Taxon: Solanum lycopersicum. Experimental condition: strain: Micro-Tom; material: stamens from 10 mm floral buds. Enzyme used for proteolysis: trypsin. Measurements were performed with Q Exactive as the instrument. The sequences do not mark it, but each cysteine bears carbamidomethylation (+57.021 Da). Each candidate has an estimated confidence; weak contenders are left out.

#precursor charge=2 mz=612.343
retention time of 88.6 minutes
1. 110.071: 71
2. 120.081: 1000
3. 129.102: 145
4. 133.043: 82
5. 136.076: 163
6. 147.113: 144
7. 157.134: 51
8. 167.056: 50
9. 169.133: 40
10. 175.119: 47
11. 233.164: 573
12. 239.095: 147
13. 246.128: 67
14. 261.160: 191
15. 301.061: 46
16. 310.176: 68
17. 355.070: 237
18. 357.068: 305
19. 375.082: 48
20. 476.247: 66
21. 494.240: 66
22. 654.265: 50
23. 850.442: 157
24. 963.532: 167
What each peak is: 147.11 is y1 +K, 476.25 is y4 +NTN, 850.44 is y7 +FNL, 261.16 is b2 +FL, 963.53 is b8, 129.10 is y1-H2O, 233.16 is a2, 120.08 is imm F
Candidate: FLLFNLNTNK
Assignment confidence: confident
Modified residues: none
Calculated monoisotopic mass: 1222.6710 Da
Order taken from the database: F1-L2, F4-L6, N7-T8